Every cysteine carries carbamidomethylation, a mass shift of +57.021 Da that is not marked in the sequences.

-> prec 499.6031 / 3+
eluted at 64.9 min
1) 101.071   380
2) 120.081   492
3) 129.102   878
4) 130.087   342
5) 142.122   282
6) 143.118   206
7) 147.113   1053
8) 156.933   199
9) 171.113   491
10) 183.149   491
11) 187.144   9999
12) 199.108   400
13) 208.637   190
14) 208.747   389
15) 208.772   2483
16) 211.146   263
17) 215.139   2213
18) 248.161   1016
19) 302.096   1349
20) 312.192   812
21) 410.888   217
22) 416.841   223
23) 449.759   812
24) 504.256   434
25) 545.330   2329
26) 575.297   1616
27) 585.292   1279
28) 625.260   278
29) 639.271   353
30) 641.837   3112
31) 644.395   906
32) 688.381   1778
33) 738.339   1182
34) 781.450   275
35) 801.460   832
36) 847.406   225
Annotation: a2 187.144 | y12^2 641.837 | y5 545.330 | b2 215.139 | internal-GED 302.096 | y11^2 585.292 | y1 147.113 | y2 248.161 | y6 644.395 | y1-H2O 129.102 | internal-LG 171.113 | y1-NH3 130.087 | y7 781.450 | internal-LG-CO 143.118
Peptide matches:
1. TILGEDSHVPSLTK [confident]
Mods: none
Molecular formula: C65H109N17O23
Cleavages seen: 7 of 13
From protein: Fatty acid-binding protein DegV (BSQ49_00415, A0A3S6QRF8)
Organism: Liquorilactobacillus hordei
Measured neutral mass: 1495.787 Da
Order not fixed by the main ion series: T1-I2, G4-S7, P10-L12
Probably co-isolated: TPIIAGNWK (2+), giving b2 199.108 | b3 312.192 | y4 504.256 | y5 575.297 | y6 688.381 | y7 801.460

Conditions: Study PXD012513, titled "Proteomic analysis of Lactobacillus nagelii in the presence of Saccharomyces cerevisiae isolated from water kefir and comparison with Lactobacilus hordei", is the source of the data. Recorded for this sample: organism: Liquorilactobacillus hordei; strain: TMW 1.1822; material: whole culture cells; treatment: none (single culture); time: 10 hour; medium: water kefir medium. The peptides result from digestion with trypsin. MS instrument: Q Exactive HF | fragmentation: HCD.